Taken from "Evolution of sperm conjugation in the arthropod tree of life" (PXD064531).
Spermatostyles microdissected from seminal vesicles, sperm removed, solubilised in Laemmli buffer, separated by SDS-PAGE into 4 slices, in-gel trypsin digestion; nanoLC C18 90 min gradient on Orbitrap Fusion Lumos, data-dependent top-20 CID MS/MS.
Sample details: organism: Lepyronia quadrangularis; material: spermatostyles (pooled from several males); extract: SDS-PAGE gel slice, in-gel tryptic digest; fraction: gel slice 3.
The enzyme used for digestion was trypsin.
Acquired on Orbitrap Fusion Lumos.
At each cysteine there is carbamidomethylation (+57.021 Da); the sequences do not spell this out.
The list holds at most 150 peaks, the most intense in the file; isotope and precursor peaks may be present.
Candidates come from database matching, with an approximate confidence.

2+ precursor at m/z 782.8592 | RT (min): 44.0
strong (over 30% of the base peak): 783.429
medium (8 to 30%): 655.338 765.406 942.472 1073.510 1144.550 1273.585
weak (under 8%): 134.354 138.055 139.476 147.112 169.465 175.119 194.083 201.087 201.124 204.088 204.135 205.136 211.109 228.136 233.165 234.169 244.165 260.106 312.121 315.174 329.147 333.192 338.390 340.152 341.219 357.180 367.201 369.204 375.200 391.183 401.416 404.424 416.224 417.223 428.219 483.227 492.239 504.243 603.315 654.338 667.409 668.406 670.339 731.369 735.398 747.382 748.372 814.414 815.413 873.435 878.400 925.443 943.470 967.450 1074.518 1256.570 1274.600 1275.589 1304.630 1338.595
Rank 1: VQEAMQM[+15.9949]QVEAER, probable; or VQEAM[+15.9949]QMQVEAER, outside chance
The site of the modification is ambiguous.
Molecular formula: C62H105N19O24S2 | Explained intensity: 27% | Backbone bonds with an ion: 9 of 12 | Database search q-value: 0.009 | Protein match: Band 7 domain-containing protein (g.10851, A0A1B6H2D8) | Protein positions: 120-132 | Neutral mass: 1563.704 Da | Residues whose order the peaks leave open: V1-Q2, M5-Q6, A11-E12
Peak labels, taking the likeliest candidate: y1 175.12 | b2-NH3 211.11 | b2 228.14 | b3-NH3 340.15 | b3 357.18 | y3 375.20 | b4 428.22 | y4 504.24 | y5 603.32 | y6 731.37 | y7-CH4SO 814.41 | y7-CH4SO isotope 815.41 | y7 878.40 | y8-CH4SO 942.47 | y8-CH4SO isotope 943.47 | y9-CH4SO 1073.51 | y9-CH4SO isotope 1074.52 | y10-CH4SO 1144.55 | y11-CH4SO 1273.59